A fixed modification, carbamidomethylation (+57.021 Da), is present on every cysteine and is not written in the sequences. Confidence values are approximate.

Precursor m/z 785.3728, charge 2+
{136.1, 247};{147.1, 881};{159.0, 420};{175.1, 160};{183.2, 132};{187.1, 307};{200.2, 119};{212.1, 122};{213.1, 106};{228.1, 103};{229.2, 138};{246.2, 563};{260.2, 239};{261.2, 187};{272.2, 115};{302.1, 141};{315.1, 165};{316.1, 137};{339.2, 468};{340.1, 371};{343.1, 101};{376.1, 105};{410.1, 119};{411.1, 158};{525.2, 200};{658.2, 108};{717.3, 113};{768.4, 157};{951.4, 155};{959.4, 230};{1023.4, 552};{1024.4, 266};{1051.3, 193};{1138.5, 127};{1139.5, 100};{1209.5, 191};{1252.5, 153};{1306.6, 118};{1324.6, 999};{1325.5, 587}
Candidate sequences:
* DADGTTRLEYSDVK, probability 99%
Elemental formula: C65H104N18O27 | Theoretical neutral mass: 1568.7318 Da | Error: -0.5 ppm | Bond coverage: 7 of 13 | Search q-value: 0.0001
Annotation: 136.1 = immonium Y; 147.1 = y1; 159.0 = a2; 187.1 = b2; 228.1 = y2-H2O; 229.2 = y2-NH3; 246.2 = y2; 302.1 = b3; 717.3 = b7; 959.4 = b9; 1209.5 = b11; 1306.6 = b12-H2O; 1324.6 = b12; 1325.5 = b12 isotope

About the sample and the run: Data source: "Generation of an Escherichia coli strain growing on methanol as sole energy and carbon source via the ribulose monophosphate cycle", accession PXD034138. The material is from Escherichia coli. The enzyme used for digestion was trypsin. The measurements were made on Orbitrap Fusion Lumos. Fragment tolerance: 0.5 m/z.